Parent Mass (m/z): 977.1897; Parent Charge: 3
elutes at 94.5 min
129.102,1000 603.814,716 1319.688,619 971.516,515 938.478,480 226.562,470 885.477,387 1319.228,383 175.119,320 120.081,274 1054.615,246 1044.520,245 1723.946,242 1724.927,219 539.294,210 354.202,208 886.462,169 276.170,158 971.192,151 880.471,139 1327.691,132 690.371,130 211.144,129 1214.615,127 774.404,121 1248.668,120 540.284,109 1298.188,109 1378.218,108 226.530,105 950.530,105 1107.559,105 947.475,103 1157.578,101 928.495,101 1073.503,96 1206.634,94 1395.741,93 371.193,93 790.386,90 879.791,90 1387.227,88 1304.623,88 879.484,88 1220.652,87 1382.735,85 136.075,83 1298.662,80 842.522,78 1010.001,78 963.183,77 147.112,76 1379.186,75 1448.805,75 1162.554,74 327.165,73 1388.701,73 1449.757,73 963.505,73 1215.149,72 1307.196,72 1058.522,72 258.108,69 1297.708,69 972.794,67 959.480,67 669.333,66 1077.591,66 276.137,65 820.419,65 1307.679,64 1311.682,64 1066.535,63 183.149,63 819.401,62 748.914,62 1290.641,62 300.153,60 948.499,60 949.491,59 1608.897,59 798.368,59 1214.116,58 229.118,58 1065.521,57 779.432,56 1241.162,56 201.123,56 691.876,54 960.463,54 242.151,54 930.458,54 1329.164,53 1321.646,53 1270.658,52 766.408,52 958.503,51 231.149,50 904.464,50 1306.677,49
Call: FKPLLSRPDAQEIIDELQEYVNRR (confidence 90%)
Mods: none | Formula: C130H209N37O40 | Precursor mass error: +0.5 ppm | Matched intensity: 41% | Bond coverage: 9 of 23 | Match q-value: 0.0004 | Source protein: 2-oxoacid:ferredoxin oxidoreductase, beta subunit (Ferpe_1200, H9UCP5) | Protein positions: 284-307 | Taxon: Fervidobacterium pennivorans | Order taken from the database: F1-K2, P3-R7, P8-D9, A10-E12, L17-E19, Y20-R23
Fragment matches:
y1 +R	175.119
y5^2+	354.202
y8 +LQE	1077.591
y8^2+	539.294
y9 +E	1206.634
y9^2+	603.814
y10 +D	1321.646
y12^2+ +II	774.404
y15^2+ +AQE	938.478
y17^2+ +PD	1044.520
y22^2+	1327.691
b2 +FK	276.170
b7	842.522
b9 +PD	1054.615
b12 +AQE	1382.735
b12^2+	691.876
b14 +II	1608.897
b15 +D	1723.946
b23^2+	1378.218
y5-NH3	690.371
y6-NH3	819.401
y7-NH3	947.475
y10-NH3	1304.623
y19-NH3^2+	1157.578
y20-NH3^2+	1214.116
y21-NH3^2+	1270.658
prec-H2O^3+	971.192
prec-NH3^3+	971.516
int. QEI	371.193
imm F	120.081
imm Y	136.075
y20-NH3^2+ 13C	1214.615

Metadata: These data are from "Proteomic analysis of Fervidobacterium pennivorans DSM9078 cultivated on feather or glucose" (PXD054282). The sample was obtained from Fervidobacterium pennivorans DSM 9078. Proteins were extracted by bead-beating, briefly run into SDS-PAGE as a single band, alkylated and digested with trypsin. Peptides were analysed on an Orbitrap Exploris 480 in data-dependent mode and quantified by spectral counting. Recorded for this sample: strain: DSM 9078; genome: CP003260. Digestion protease: trypsin. What were the spectra measured on? Orbitrap Exploris 480.